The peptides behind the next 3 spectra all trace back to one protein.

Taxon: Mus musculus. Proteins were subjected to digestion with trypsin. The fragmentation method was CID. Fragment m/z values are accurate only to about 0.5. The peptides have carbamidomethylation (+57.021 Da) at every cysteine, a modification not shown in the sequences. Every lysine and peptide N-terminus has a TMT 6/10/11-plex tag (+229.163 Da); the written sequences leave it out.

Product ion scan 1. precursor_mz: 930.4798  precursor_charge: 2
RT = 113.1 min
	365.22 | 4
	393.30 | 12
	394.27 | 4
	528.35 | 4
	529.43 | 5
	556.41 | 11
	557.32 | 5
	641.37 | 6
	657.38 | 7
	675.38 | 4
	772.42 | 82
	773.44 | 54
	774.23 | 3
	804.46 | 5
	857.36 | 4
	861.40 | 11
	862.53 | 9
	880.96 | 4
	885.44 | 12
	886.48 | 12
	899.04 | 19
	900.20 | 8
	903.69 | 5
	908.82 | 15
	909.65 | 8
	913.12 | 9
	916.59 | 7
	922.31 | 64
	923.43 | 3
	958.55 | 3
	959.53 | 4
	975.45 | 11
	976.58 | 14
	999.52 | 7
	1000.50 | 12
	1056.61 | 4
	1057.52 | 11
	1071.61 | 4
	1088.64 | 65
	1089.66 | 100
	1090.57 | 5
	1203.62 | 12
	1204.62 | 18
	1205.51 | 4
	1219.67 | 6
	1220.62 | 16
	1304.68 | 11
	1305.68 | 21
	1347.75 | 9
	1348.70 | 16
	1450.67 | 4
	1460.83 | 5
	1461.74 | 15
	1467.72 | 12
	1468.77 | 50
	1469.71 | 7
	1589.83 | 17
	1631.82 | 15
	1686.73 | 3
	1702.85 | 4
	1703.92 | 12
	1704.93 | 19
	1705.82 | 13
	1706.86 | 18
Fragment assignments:
y5	641.37
y6 +Y	804.46
y7 +G	861.40
y8 +N	975.45
y9 +L	1088.64
y10 +D	1203.62
y11 +T	1304.68
y12 +Y	1467.72
b1 +Y	393.30
b2 +Y	556.41
b3 +T	657.38
b4 +D	772.42
b5 +L	885.44
b6 +N	999.52
b7 +G	1056.61
b8 +Y	1219.67
b9 +Q	1347.75
b10 +I	1460.83
y8-NH3	958.55
y9-NH3	1071.61
y12-NH3	1450.67
a1	365.22
a2	528.35
a5	857.36
b1 isotope	394.27
b2 isotope	557.32
Putative peptide: YYTDLNGYQIQPR (99%)

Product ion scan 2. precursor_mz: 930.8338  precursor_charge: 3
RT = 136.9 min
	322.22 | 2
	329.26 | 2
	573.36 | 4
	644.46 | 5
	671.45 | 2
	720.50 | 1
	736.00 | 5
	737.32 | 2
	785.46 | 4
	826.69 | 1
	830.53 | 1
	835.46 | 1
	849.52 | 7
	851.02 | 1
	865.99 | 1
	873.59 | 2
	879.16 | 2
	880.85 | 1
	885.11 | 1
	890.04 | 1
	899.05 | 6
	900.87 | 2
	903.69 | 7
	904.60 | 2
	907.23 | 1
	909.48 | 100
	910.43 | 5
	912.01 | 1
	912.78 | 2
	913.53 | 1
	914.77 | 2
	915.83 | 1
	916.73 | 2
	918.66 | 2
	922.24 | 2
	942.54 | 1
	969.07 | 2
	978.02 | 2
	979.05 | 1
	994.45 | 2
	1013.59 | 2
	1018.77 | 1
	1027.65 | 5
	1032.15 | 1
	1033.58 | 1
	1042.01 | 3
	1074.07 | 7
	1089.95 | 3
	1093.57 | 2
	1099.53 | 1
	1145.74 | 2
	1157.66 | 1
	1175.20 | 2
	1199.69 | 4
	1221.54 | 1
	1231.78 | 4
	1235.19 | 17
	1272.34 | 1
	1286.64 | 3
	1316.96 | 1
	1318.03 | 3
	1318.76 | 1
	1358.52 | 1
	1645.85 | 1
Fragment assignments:
y2 +M(+15.99)R	322.22
y5 +WND	737.32
y17^2+	1074.07
y19^2+ +SD	1175.20
y20^2+ +L	1231.78
b4	644.46
b7^2+ +SGK	573.36
b9^2+ +PV	671.45
b10^2+ +E	736.00
b11^2+ +V	785.46
b12^2+ +Q	849.52
b13^2+ +V	899.05
b15^2+ +SA	978.02
b16^2+ +V	1027.65
b19^2+ +WND	1235.19
b15-H2O^2+	969.07
Putative peptide: VLSDSGKPVEVQVSAVWNDM(+15.99)R (99%)

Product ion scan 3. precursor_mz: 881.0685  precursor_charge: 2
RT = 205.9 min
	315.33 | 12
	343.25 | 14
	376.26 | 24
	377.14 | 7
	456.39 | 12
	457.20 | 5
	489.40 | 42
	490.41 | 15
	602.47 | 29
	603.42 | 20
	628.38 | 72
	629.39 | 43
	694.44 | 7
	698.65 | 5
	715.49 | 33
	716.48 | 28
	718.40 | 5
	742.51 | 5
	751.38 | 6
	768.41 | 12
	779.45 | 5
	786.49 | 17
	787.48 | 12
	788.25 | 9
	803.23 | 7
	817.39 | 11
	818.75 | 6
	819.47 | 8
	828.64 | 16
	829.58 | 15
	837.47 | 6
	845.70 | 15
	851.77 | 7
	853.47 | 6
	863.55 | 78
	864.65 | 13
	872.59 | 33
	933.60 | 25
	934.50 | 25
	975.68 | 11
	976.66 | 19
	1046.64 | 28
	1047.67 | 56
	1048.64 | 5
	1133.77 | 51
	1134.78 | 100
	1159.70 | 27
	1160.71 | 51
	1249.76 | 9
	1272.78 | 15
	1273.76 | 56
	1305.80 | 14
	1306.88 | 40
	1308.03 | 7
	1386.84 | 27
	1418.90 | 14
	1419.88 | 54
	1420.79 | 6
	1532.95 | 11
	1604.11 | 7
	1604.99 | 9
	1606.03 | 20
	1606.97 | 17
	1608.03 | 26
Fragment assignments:
y1 +K	376.26
y2 +L	489.40
y3 +I	602.47
y5 +LL	828.64
y6 +F	975.68
y8 +SA	1133.77
y10 +GD	1305.80
y11 +I	1418.90
b1 +I	343.25
b2 +I	456.39
b4 +GD	628.38
b6 +SA	786.49
b7 +F	933.60
b9 +LL	1159.70
b10 +I	1272.78
y4-NH3	698.65
b6-H2O	768.41
a1	315.33
y4 or b5	715.49
b8 or y7	1046.64
y1 isotope	377.14
y2 isotope	490.41
Putative peptide: IIGDSAFLLILK (99%)

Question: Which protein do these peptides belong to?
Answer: Alpha-mannosidase 2 (Man2a1, P27046).

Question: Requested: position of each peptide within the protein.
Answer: IIGDSAFLLILK (597-608), VLSDSGKPVEVQVSAVWNDMR (675-695), YYTDLNGYQIQPR (893-905).

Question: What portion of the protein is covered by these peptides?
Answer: Sequence coverage is 4% (46 of 1150 residues).